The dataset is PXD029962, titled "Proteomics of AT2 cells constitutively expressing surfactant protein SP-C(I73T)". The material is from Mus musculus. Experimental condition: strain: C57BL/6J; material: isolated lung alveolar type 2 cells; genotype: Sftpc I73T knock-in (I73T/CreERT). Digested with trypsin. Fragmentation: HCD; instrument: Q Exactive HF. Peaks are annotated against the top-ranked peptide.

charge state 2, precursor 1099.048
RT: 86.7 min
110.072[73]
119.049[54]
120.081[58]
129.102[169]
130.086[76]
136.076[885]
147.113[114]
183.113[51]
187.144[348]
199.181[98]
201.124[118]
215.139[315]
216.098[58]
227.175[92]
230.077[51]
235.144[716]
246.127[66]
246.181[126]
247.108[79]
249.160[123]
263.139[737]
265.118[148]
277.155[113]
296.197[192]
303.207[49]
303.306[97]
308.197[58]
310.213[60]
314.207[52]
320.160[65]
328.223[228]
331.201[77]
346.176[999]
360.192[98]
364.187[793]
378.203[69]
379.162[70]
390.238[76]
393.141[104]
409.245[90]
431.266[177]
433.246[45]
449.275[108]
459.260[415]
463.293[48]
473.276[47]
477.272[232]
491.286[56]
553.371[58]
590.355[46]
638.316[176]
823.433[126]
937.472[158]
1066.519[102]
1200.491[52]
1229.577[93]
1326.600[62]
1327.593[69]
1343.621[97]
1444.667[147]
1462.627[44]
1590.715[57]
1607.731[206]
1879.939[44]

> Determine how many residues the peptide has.
Peptide length = 18 residues.

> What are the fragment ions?
  147.113 y1
  246.181 y2
  409.245 y3
  638.316 y5
  823.433 y7
  937.472 y8
  1066.519 y9
  1229.577 y10
  1343.621 y11
  1444.667 y12
  1607.731 y13
  263.139 b2
  364.187 b3
  477.272 b4
  590.355 b5
  129.102 y1-H2O
  130.086 y1-NH3
  1326.600 y11-NH3
  1590.715 y13-NH3
  346.176 b3-H2O
  459.260 b4-H2O
  235.144 a2
  449.275 a4
  183.113 VT-H2O internal
  187.144 TL-CO internal
  199.181 LI-CO internal
  201.124 VT internal
  215.139 TL internal
  216.098 TN internal
  227.175 LI internal
  230.077 ND internal
  247.108 YT-H2O internal
  249.160 IY-CO internal
  265.118 YT internal
  277.155 IY internal
  296.197 VTL-H2O internal
  310.213 TLI-H2O internal
  314.207 VTL internal
  328.223 TLI internal
  360.192 IYT-H2O internal
  378.203 IYT internal
  379.162 YTN internal
  390.238 LIY internal
  393.141 NDY internal
  491.286 TLIY internal
  136.076 Imm-Y
  1327.593 y11-NH3 13C

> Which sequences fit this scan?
{"YVTLIYTNYENGKNDYVK": "99%"}